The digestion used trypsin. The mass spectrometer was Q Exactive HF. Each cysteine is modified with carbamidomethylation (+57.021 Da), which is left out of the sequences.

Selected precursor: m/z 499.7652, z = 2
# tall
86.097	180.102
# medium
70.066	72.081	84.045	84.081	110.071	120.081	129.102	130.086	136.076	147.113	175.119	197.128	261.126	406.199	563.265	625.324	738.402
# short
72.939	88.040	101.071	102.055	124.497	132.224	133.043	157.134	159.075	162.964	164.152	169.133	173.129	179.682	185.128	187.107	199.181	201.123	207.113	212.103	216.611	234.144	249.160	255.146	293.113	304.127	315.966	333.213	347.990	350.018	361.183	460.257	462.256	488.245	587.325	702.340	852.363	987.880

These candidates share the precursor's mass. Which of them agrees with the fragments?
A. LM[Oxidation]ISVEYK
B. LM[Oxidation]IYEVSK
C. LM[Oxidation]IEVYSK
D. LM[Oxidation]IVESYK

The answer is LM[Oxidation]IYEVSK, option B.

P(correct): 99%
Assignments: 72.081 -> imm(V); 84.045 -> imm(E-H2O); 84.081 -> imm(K-NH3); 86.097 -> imm(L/I); 102.055 -> imm(E); 129.102 -> y1-H2O; 130.086 -> y1-NH3; 136.076 -> imm(Y); 147.113 -> y1; 197.128 -> b2-CH4SO; 234.144 -> y2; 261.126 -> b2; 333.213 -> y3; 406.199 -> int. IYE; 462.256 -> y4; 625.324 -> y5; 738.402 -> y6